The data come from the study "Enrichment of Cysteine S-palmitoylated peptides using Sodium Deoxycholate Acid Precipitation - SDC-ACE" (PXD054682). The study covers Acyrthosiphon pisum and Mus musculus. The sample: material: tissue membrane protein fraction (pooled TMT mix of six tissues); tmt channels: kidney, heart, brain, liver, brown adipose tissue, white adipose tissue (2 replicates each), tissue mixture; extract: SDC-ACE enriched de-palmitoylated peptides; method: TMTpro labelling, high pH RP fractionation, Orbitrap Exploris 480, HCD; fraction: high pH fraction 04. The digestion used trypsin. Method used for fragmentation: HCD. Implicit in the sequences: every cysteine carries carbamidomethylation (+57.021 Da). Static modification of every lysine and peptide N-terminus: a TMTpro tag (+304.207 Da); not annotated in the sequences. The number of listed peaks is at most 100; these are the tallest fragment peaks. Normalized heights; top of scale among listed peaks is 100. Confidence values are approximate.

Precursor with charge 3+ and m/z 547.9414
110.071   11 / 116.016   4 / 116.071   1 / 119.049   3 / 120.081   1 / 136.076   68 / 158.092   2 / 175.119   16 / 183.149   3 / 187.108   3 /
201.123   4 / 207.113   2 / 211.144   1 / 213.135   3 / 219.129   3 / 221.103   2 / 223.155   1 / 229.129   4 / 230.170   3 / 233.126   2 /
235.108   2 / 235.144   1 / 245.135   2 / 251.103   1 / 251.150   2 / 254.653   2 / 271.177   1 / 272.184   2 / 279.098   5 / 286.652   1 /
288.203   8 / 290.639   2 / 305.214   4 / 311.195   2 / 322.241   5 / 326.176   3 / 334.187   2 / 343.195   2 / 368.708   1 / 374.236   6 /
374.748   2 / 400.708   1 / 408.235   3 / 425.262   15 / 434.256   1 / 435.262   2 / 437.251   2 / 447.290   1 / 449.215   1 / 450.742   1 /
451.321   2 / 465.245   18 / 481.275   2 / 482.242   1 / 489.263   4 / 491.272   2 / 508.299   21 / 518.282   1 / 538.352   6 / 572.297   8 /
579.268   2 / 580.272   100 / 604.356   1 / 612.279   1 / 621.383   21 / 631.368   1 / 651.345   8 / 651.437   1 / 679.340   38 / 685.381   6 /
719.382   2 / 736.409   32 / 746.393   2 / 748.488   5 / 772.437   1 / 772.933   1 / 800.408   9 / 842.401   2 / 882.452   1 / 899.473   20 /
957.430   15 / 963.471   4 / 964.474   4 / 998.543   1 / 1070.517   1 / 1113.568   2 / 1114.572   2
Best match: CDVYDIM(ox)HLR, 0.99
Modifications: oxidation on M7
Chemical formula: C64[13C]7H113N17[15N]2O21S2
Monoisotopic mass: 1640.7975 Da
Bonds covered: 9 of 9
Protein: NADH dehydrogenase [ubiquinone] 1 alpha subcomplex subunit 9, mitochondrial (Ndufa9, Q9DC69)
Location: 86-95
Organism: Mus musculus
Neutral mass: 1640.802 Da
Order not shown by the fragments: none
Interpreted peaks: 110.071 [immonium H]; 136.076 [immonium Y]; 158.092 [y1-NH3]; 175.119 [y1]; 213.135 [y3^2+]; 223.155 [internal-HL-CO]; 251.103 [internal-YD-CO]; 251.150 [internal-HL]; 254.653 [y4-CH4SO^2+]; 271.177 [y2-NH3]; 279.098 [internal-YD]; 286.652 [y4^2+]; 288.203 [y2]; 305.214 [tag ion]; 311.195 [y5-CH4SO^2+]; 343.195 [y5^2+]; 368.708 [y6-CH4SO^2+]; 400.708 [y6^2+]; 408.235 [y3-NH3]; 425.262 [y3]; 437.251 [a1]; 465.245 [b1]; 482.242 [y7^2+]; 508.299 [y4-CH4SO]; 572.297 [y4]; 580.272 [b2]; 621.383 [y5-CH4SO]; 651.345 [a3]; 679.340 [b3]; 685.381 [y5]; 736.409 [y6-CH4SO]; 800.408 [y6]; 842.401 [b4]; 899.473 [y7-CH4SO]; 957.430 [b5]; 963.471 [y7]; 964.474 [y7 M+1]; 998.543 [y8-CH4SO]; 1070.517 [b6]; 1113.568 [y9-CH4SO]; 1114.572 [y9-CH4SO M+1]